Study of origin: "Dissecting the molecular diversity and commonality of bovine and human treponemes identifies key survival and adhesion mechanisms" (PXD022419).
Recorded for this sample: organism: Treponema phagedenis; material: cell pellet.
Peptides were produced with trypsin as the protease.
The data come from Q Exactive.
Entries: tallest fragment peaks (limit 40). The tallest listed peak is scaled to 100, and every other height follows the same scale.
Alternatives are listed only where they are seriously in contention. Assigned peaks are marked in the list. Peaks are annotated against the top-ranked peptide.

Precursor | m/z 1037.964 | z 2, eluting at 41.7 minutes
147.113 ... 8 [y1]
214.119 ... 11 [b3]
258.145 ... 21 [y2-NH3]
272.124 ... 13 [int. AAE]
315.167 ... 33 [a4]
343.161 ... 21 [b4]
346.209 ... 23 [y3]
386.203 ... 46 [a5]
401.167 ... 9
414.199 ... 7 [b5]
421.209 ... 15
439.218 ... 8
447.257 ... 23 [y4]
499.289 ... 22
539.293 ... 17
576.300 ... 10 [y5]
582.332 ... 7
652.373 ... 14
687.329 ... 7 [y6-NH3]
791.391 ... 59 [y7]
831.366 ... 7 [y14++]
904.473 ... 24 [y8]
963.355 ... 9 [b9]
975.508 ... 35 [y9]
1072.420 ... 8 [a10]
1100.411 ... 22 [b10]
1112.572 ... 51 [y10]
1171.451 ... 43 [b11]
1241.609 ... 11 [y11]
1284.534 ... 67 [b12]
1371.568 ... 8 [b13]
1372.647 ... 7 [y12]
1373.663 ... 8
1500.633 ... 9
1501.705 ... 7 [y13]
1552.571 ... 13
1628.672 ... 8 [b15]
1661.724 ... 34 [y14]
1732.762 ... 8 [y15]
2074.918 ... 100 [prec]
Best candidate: AAAEAC[+57.0215]EMEHAISQETAQK [99%]
Formula: C83H135N25O33S2 | Theoretical neutral mass: 2073.9096 Da | Residues the ladder does not order: A17-Q18